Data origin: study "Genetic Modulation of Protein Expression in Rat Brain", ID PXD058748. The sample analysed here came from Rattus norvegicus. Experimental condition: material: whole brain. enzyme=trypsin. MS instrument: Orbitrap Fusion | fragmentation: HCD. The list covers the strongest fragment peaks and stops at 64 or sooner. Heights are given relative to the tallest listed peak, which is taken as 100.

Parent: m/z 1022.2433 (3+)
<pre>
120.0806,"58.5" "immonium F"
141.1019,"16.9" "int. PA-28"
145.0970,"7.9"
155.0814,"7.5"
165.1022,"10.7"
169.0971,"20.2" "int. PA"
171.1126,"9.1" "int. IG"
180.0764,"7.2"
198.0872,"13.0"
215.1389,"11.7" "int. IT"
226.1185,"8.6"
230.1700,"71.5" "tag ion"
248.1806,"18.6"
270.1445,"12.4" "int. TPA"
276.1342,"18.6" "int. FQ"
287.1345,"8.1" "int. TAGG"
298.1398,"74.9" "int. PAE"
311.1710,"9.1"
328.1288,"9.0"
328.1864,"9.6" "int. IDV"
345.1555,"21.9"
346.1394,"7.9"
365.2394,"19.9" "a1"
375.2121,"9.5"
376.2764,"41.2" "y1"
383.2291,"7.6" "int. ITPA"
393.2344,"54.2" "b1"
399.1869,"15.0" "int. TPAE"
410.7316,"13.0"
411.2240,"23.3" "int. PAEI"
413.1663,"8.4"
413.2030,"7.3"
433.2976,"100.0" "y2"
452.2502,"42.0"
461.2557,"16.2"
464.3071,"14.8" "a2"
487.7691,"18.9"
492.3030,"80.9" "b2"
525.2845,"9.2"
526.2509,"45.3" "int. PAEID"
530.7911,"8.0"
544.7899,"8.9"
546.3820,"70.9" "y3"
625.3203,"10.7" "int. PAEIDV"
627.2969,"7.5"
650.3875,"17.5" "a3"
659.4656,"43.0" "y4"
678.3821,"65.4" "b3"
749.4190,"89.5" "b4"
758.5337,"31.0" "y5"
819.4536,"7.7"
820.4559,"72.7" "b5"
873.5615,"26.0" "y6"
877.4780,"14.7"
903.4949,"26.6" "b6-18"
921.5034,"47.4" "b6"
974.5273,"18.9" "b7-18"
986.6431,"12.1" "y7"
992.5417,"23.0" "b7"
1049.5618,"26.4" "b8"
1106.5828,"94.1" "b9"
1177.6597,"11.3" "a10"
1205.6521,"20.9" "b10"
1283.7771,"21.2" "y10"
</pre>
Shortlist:
1) [+229.1629]-YVWAATAGGVFQSITPAEIDVIIGK[+229.1629] [0.99]
Monoisotopic mass: 3063.7051 Da; Precursor mass error: +1.0 ppm; Intensity explained: 83%; Cleavages seen: 18 of 24; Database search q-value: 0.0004; Observed mass: 3063.708 Da